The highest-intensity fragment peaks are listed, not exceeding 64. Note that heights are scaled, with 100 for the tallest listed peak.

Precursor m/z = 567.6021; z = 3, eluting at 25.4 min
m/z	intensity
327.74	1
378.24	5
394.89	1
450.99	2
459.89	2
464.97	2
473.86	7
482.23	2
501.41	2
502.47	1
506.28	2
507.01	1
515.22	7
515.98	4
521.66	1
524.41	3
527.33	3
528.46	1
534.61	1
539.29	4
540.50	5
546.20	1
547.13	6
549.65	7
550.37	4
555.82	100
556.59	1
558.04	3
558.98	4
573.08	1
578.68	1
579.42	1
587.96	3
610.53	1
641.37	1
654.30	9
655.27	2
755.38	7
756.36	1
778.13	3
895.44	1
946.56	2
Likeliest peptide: KGELVNM[+15.9949]GTTN[+0.9840]GGYSR
Est. probability: 0.90
Alternative assignments: none close
Molecular formula: C69H113N21O27S
Calculated mass: 1699.7835 Da
Precursor error: +0.5 ppm
Intensity explained: 22%
Residues the ladder does not order: K1-V5, N6-T9, G13-R16
Fragment assignments: 482.23 y4+ | 539.29 y5+ | 654.30 y6+ | 755.38 y7+ | 378.24 y7++ | 587.96 y11++ | 527.33 b5+ | 473.86 b9++ | 524.41 b10++ | 528.46 b5+ M+1 | 655.27 y6+ M+1 | 756.36 y7+ M+1

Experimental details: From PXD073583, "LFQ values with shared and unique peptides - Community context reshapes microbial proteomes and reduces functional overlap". Experimental condition: medium: YCFA medium. The digesting enzyme was trypsin. Fragmentation type: CID. MS2 resolution: low (0.5 m/z tolerance).